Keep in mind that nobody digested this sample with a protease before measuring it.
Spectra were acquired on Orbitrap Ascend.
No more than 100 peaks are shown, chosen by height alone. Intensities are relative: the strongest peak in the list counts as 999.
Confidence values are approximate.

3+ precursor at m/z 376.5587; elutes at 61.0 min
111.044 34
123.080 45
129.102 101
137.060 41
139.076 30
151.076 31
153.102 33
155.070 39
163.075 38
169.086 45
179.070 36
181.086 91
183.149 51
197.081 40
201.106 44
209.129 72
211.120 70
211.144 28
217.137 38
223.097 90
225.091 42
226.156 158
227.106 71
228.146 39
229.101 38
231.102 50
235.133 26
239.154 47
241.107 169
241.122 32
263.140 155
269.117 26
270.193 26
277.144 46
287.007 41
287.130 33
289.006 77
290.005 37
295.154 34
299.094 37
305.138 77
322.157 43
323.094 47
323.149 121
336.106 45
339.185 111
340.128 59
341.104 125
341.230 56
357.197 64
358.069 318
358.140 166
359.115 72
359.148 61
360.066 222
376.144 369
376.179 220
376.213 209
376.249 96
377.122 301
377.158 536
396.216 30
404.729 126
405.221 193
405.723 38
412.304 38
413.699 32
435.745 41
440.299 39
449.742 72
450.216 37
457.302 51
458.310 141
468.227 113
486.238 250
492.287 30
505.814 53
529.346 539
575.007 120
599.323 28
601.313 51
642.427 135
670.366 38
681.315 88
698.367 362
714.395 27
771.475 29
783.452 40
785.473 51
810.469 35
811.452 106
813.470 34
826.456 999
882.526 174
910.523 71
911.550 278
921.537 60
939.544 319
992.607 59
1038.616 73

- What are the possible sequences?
  KPMEIARIVA, 99%

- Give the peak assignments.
  y4	458.31
y5	529.35
y6	642.43
y7	771.48
b2	226.16
b3	357.20
b4	486.24
b5	599.32
b6	670.37
b7	826.46
b8	939.54
b9	1038.62
y4-H2O	440.30
b2-NH3	209.13
b3-H2O	339.19
b4-H2O	468.23
b7-H2O^2+	404.73
b7-NH3^2+	405.22
b8-H2O	921.54
a8	911.55
int(IAR)	341.23
int(PMEIAR)	698.37
b7-NH3^2+ isotope	405.72

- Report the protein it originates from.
  Signal transducer and activator of transcription 3 (STAT3, P40763), residues 97 to 106.

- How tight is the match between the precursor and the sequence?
  Computed m/z 376.5584, giving +0.9 ppm error.